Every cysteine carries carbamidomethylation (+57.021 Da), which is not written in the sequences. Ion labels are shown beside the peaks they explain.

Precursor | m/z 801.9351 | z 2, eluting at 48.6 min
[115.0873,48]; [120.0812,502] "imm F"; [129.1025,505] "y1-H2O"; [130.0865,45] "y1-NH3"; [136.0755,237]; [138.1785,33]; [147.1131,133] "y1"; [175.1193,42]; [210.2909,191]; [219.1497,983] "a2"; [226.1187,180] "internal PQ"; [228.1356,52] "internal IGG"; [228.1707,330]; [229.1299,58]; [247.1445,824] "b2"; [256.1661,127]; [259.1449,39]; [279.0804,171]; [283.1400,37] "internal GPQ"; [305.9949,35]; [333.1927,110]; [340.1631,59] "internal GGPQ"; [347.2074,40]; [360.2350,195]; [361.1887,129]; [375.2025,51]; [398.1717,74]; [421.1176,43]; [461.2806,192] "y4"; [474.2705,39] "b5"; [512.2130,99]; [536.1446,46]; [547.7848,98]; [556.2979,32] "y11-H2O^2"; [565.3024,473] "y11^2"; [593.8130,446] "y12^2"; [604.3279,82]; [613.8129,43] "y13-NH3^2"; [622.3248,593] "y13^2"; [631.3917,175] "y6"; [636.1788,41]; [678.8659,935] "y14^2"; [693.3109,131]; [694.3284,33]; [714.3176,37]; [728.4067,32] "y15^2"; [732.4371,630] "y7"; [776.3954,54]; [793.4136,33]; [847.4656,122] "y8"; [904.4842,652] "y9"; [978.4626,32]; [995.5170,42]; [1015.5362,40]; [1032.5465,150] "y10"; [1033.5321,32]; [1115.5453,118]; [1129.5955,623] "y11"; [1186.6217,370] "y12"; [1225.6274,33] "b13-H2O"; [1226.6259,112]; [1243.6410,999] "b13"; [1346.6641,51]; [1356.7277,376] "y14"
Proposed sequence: FVIGGPQGDTGLTGRK [confident]
Modifications: none
Formula: C70H115N21O22
Monoisotopic mass: 1601.8526 Da
Error: +1.9 ppm
Matched intensity: 77%
Precursor neutral mass: 1601.856 Da
Residues the ladder does not order: G11-L12, G14-R15

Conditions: Sample: Clostridioides difficile 630. Recorded for this sample: strain: 630; material: spores; extract: total spore proteins, urea 8 M. Digestion protease: trypsin. Instrument: Q Exactive HF; fragmentation: HCD.